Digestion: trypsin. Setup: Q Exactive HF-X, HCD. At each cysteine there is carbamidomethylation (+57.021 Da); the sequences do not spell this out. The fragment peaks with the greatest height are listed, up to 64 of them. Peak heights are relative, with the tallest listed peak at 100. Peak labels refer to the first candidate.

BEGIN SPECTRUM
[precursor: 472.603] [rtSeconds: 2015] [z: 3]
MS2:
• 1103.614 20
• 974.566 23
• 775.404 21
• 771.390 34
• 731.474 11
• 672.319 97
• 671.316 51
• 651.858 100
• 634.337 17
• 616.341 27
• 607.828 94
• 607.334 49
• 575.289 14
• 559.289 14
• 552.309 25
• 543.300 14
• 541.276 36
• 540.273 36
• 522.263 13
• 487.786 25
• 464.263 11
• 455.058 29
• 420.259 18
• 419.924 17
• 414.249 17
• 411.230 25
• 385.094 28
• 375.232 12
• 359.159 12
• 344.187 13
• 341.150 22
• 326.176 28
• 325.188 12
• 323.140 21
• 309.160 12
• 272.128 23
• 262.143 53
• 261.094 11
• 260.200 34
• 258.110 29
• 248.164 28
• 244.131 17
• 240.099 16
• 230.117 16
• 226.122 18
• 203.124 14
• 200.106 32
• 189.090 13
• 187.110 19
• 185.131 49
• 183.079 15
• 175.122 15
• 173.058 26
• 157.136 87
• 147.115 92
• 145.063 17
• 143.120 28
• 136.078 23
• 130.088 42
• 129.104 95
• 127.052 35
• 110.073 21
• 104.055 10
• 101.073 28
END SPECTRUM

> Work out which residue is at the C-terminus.
Residue: lysine (K).

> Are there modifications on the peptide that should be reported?
Nope.

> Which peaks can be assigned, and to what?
[(147.115, "y1"), (260.200, "y2"), (731.474, "y6"), (974.566, "y9"), (487.786, "y9^2"), (1103.614, "y10"), (552.309, "y10^2"), (616.341, "y11^2"), (651.858, "y12^2"), (185.131, "b2"), (522.263, "b10^2"), (129.104, "y1-H2O"), (130.088, "y1-NH3"), (543.300, "y10-H2O^2"), (607.334, "y11-H2O^2"), (607.828, "y11-NH3^2"), (157.136, "a2"), (326.176, "internal-ETI-H2O"), (344.187, "internal-ETI"), (101.073, "immonium Q")]

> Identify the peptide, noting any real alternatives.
{"LAQEGADKETILK": 0.99}
Probable second peptide in the scan: GDVMEYTK (2+, m/z 471.72): b2 173.058, y2 248.164, b3 272.128, y3 411.230, y4 540.273, y5 671.316